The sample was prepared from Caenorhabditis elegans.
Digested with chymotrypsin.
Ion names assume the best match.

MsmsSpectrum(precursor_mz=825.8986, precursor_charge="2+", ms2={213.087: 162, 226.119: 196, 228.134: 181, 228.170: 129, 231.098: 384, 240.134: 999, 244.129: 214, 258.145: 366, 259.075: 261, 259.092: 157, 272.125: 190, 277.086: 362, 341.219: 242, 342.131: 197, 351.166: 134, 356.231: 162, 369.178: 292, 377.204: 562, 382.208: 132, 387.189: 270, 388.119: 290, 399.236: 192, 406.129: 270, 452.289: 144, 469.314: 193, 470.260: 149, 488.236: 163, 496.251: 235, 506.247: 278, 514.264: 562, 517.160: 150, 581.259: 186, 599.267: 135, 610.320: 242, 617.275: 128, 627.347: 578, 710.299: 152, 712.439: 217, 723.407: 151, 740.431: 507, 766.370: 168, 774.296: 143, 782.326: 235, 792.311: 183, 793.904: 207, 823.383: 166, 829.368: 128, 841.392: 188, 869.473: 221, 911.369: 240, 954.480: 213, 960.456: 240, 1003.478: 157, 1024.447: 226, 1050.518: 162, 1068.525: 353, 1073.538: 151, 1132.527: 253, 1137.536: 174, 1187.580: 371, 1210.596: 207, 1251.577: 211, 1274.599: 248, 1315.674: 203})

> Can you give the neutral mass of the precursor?
With 1.00728 as the proton mass, (m/z − 1.00728) × 2 = 1649.783 Da.

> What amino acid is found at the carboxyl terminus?
T = threonine.

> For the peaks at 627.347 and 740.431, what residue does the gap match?
The spacing of 113.084 matches leucine or isoleucine (L/I), whose residue mass is 113.084.

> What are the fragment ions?
377.204 is y(3)+, 506.247 is y(4)+, 782.326 is y(6)+, 911.369 is y(7)+, 1024.447 is y(8)+, 1137.536 is y(9)+, 1251.577 is y(10)+, 272.125 is b(3)+, 514.264 is b(5)+, 627.347 is b(6)+, 740.431 is b(7)+, 869.473 is b(8)+, 1274.599 is b(11)+, 766.370 is b(13)++, 231.098 is y(2)-H2O+, 488.236 is y(4)-H2O+, 617.275 is y(5)-H2O+, 960.456 is y(8)-CH4SO+, 1073.538 is y(9)-CH4SO+, 1187.580 is y(10)-CH4SO+, 1315.674 is y(11)-CH4SO+, 382.208 is b(4)-H2O+, 496.251 is b(5)-H2O+, 610.320 is b(6)-NH3+, 723.407 is b(7)-NH3+, 1210.596 is b(11)-CH4SO+, 244.129 is a(3)+, 712.439 is a(7)+, 793.904 is precursor-CH4SO++, 341.219 is internal-NLI, 356.231 is internal-KNL, 369.178 is internal-EEK-H2O, 387.189 is internal-EEK, 388.119 is internal-EM[+15.9949]E-H2O, 399.236 is internal-GVKN, 406.129 is internal-EM[+15.9949]E, 469.314 is internal-KNLI, 470.260 is internal-NLIE

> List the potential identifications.
DGVKNLIEM[+15.9949]EEKET (high, 99%)

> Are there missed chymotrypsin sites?
1 found, after L6.

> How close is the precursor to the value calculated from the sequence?
By calculation the m/z is 825.8982, which means an error of +0.5 ppm.